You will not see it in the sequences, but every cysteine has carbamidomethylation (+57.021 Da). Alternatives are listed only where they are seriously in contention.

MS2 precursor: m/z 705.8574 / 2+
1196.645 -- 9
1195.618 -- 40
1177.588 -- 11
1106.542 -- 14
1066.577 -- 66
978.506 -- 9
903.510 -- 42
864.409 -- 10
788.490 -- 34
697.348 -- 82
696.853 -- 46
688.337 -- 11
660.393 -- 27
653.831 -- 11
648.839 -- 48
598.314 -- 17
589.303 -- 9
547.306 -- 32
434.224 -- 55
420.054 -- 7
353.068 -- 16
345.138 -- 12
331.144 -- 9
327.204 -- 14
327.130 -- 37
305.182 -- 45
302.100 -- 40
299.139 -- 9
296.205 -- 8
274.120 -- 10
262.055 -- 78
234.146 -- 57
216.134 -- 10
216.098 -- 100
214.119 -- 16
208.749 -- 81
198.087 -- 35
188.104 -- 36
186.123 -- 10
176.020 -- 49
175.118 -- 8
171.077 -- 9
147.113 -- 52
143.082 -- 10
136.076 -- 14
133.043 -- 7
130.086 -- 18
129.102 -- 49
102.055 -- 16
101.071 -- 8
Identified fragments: y1 at 147.11 | y2 at 234.15 | y3 at 305.18 | y4 at 434.22 | y5 at 547.31 | y6 at 660.39 | y7 at 788.49 | y8 at 903.51 | y9 at 1066.58 | y10 at 1195.62 | y10^2 at 598.31 | y11^2 at 648.84 | b2 at 216.10 | b3 at 345.14 | b7 at 864.41 | b9 at 1106.54 | y1-18 at 129.10 | y1-17 at 130.09 | y2-18 at 216.13 | y10-18^2 at 589.30 | b2-18 at 198.09 | b3-18 at 327.13 | a2 at 188.10 | precursor-18^2 at 696.85 | precursor-17^2 at 697.35 | immonium E at 102.06 | immonium Y at 136.08
ID: NTEYDKLIEASK (high)
PTMs: none
Calculated mass: 1409.7038 Da
Precursor mass error: -2.5 ppm
Explained intensity: 70%
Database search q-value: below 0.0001

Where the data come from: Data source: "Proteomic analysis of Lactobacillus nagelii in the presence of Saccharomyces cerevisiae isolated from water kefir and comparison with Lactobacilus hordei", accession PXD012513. Sample conditions: organism: Liquorilactobacillus hordei; strain: TMW 1.1822; material: whole culture cells; treatment: none (single culture); time: 10 hour; medium: water kefir medium. Proteins were subjected to digestion with trypsin. Fragmentation was carried out by HCD, with Q Exactive HF as the instrument.